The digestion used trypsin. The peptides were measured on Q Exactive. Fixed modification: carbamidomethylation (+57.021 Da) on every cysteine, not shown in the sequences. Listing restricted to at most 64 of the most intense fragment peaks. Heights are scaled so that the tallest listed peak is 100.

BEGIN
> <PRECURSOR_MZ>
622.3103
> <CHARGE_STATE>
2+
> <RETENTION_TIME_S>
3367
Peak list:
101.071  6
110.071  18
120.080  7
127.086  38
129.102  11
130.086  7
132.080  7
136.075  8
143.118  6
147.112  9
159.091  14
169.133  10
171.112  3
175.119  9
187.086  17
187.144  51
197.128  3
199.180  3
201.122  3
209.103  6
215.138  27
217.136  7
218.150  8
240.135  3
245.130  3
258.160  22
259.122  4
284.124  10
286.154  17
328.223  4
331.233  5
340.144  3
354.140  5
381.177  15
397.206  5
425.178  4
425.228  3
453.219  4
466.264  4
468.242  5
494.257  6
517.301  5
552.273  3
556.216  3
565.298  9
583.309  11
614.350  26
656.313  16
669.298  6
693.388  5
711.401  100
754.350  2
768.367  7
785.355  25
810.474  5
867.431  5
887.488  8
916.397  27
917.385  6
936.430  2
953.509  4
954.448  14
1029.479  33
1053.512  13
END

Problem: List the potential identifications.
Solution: TLLMEGNFYR
Probability correct: 99%

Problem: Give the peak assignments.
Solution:
- 120.08: immonium F
- 136.08: immonium Y
- 175.12: y1
- 187.14: a2
- 197.13: b2-H2O
- 215.14: b2
- 328.22: b3
- 425.18: int NFY
- 656.31: y5
- 785.36: y6
- 916.40: y7
- 1029.48: y8
Further peaks fit a co-eluting peptide: VWIMAHTDVVPPGELAK (3+), giving y1 147.11, y2 218.15, b2 286.15, y3 331.23, y6 614.35, y7 711.40, y8 810.47, b8 954.45, b9 1053.51